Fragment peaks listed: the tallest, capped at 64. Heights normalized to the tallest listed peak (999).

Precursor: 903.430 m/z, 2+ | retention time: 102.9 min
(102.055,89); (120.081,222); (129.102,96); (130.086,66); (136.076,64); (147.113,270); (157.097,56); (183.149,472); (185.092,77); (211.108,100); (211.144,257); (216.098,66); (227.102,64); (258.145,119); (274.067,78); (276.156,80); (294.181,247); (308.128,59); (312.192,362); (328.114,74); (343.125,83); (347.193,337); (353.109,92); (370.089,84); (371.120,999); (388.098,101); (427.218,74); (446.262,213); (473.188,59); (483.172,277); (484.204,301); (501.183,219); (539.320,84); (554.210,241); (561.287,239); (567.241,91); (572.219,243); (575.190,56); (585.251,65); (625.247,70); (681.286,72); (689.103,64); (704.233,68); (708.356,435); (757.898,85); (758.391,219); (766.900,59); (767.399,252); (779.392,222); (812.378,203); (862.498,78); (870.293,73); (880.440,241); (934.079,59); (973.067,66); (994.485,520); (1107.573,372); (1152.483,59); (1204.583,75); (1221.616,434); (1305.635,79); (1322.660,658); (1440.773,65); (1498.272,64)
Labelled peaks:
147.113  y_1 +K
276.156  y_2 +E
347.193  y_3 +A
446.262  y_4 +V
561.287  y_5 +D
708.356  y_6 +F
779.392  y_7 +A
880.440  y_8 +T
994.485  y_9 +N
1107.573  y_10 +L
1221.616  y_11 +N
1322.660  y_12 +T
766.900  y_14²⁺ +PL
274.067  b_2 +(+43.01)-DD
371.120  b_3 +P
484.204  b_4 +L
585.251  b_5 +T
812.378  b_7 +NL
129.102  y_1-H2O
130.086  y_1-NH3
258.145  y_2-H2O
1204.583  y_11-NH3
1305.635  y_12-NH3
757.898  y_14-H2O²⁺
758.391  y_14-NH3²⁺
353.109  b_3-H2O
567.241  b_5-H2O
681.286  b_6-H2O
343.125  a_3
183.149  int PL-CO
211.144  int PL
216.098  int TN
294.181  int PLT-H2O
312.192  int PLT
427.218  int DPLT
539.320  int PLTNL
102.055  immonium E
120.081  immonium F
Sequence: (+43.01)-DDPLTNLNTAFDVAEK (confidence 99%)
Modifications: carbamylation on the N-terminus
Molecular formula: C77H120N20O30
Calculated monoisotopic mass: 1804.8479 Da
Share of listed intensity explained: 76%
Backbone bonds with an ion: 14 of 15
From protein: Alpha-actinin-1 (ACTN1, P12814)
Position in protein: 199-214
Neutral mass: 1804.845 Da
Residues the ladder does not order: D1-D2

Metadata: The sample material stems from Homo sapiens. The sample: method: Q Exactive. Proteins were subjected to digestion with trypsin. For these spectra the fragmentation method was HCD.